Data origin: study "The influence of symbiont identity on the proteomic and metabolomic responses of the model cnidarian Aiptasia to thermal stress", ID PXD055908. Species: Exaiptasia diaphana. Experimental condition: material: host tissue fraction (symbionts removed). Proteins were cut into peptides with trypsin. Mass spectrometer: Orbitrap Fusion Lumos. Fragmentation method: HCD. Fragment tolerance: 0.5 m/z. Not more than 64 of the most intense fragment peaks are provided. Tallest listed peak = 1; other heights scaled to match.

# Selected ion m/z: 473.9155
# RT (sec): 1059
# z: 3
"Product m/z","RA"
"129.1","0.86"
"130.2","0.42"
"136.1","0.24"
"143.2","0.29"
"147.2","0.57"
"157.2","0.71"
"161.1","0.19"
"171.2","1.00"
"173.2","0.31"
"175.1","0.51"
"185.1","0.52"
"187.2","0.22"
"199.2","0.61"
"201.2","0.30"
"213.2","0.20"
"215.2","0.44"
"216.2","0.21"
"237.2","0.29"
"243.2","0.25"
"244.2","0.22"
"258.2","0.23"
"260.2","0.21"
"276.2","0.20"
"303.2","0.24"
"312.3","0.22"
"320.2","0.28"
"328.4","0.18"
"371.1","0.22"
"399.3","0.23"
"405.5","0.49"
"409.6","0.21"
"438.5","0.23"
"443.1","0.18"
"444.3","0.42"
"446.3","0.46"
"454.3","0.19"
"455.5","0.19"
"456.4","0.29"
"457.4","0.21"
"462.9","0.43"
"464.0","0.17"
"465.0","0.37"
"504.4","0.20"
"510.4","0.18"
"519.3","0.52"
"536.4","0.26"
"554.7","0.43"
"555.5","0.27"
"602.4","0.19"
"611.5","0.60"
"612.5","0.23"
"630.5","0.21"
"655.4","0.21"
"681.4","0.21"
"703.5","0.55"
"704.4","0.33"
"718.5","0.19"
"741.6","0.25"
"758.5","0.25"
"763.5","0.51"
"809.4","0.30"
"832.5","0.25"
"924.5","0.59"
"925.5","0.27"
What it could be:
1) VVLAIDGSEHSHR	99%
Precursor error: -1.4 ppm
Matched intensity: 32%
Backbone bonds with an ion: 7 of 12
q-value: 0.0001
Source protein: UspA domain-containing protein (A0A913Y4P2)
Precursor neutral mass: 1418.725 Da
Order not fixed by the main ion series: L3-A4, G7-E9, S11-H12
Fragment ions: 171.2 is a(2); 175.1 is y(1); 199.2 is b(2); 312.3 is y(2) or b(3); 399.3 is y(3); 405.5 is y(7)++; 443.1 is b(9)++; 462.9 is y(8)++; 510.4 is y(9)-H2O++; 519.3 is y(9)++; 536.4 is y(4); 554.7 is y(10)++ or b(11)++; 611.5 is y(11)++ or b(6); 809.4 is y(7); 924.5 is y(8); 925.5 is y(8) iso1